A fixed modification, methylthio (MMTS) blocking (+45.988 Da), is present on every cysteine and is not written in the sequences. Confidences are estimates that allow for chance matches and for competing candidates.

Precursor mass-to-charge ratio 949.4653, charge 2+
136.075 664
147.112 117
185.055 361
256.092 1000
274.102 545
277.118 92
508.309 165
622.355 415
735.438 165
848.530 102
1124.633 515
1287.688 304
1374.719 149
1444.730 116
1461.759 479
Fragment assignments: 256.092 b3-H2O, 136.075 immonium Y, 274.102 b3, 1124.633 y9, 1461.759 y12, 622.355 y5, 185.055 b2-H2O, 1287.688 y10, 508.309 y4, 735.438 y6, 1374.719 y11, 147.112 y1, 1444.730 y12-NH3, 848.530 y7, 277.118 int FE
First choice: DSAYSSYFELLNTFLK
Reliability: 99%
Modifications: none
Formula: C89H128N18O28
Matched intensity: 100%
Bonds covered: 10 of 15
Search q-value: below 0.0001
Species: Saccharomyces cerevisiae

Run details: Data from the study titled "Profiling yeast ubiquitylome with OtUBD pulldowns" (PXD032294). Taxonomy: Saccharomyces cerevisiae. The protein sample was treated with trypsin for digestion. Data acquired on Q Exactive.